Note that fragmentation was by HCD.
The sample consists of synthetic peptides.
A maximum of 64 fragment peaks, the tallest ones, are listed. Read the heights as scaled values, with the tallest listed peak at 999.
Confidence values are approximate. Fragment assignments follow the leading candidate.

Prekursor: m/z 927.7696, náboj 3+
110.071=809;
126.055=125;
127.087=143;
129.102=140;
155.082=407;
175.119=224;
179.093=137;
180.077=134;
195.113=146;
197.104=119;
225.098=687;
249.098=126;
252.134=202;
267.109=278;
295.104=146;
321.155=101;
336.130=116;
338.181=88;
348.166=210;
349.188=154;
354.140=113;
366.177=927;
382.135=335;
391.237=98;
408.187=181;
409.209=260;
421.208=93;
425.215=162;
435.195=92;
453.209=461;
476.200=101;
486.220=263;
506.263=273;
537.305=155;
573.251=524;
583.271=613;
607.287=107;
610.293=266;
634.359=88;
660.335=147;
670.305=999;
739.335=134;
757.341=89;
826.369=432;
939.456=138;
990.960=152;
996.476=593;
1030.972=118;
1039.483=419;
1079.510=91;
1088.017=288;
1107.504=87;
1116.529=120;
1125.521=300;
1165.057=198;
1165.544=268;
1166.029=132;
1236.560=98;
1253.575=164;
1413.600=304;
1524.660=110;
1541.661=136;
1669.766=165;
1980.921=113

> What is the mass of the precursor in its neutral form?
In daltons, 2780.287, from (m/z − 1.00728) × 3.

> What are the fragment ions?
ion	m/z
imm(H)	110.071
internal PG-CO	127.087
internal PG	155.082
y1	175.119
internal PP	195.113
internal HS-CO	197.104
internal HS	225.098
internal EH-H2O	249.098
internal PGP	252.134
internal EH	267.109
y2-NH3	321.155
internal EHS-H2O	336.130
y2	338.181
b3-H2O	348.166
internal PGPP	349.188
internal EHS	354.140
b3	366.177
internal PPPV	391.237
internal PPVD	409.209
a4	425.215
b4-H2O	435.195
b4	453.209
internal PPPVD	506.263
internal PPVDK	537.305
b6	607.287
y5	610.293
internal PPPVDK	634.359
y6	739.335
y7	826.369
y8	939.456
y17++	990.960
y9	996.476
y18-NH3++	1030.972
y18++	1039.483
y19-NH3++	1079.510
y19++	1088.017
y10-H2O	1107.504
y20++	1116.529
y10	1125.521
y21++	1165.057
y11-NH3	1236.560
y11	1253.575
y12	1413.600
y13-NH3	1524.660
y13	1541.661
y14	1669.766
y17	1980.921

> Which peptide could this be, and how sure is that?
VEHSPGPPPVDKQC[Carbamidomethyl]QEGLSENSAYR, almost certain, 99%

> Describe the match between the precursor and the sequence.
A theoretical m/z of 927.7681 puts the error at +1.6 ppm.

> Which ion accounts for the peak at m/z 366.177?
At m/z 366.177: b3, corresponding to the first 3 residues (VEH), charge 1+.